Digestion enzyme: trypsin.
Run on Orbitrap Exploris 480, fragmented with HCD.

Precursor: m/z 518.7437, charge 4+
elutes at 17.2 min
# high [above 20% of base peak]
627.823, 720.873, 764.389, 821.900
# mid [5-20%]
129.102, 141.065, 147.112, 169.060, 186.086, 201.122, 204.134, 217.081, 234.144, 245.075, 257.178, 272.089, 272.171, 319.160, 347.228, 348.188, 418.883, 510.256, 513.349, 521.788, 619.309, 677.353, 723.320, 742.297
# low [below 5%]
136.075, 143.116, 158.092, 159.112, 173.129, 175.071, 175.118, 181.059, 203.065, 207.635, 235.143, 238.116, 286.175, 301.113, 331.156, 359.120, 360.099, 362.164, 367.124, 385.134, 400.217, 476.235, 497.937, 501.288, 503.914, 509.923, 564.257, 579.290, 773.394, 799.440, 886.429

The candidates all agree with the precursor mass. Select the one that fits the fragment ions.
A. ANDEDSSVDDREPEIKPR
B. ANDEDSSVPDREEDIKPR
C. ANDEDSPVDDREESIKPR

ANDEDSSVPDREEDIKPR, option B.

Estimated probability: 99%
Fragment annotation:
  158.092 a2
  169.060 b2-NH3
  175.071 int SS
  175.118 y1
  186.086 b2
  203.065 int DS
  217.081 int DE-CO
  245.075 int DE
  257.178 y4^2
  272.171 y2
  301.113 b3
  348.188 y8^3
  359.120 int NDE
  360.099 int DED
  418.883 y10^3
  509.923 y13^3
  510.256 y13^3+i
  513.349 y4
  521.788 y8^2
  579.290 y9^2
  619.309 y10-NH3^2
  627.823 y10^2
  677.353 y11^2
  720.873 y12^2
  742.297 int PDREED
  764.389 y13^2
  821.900 y14^2
  886.429 y15^2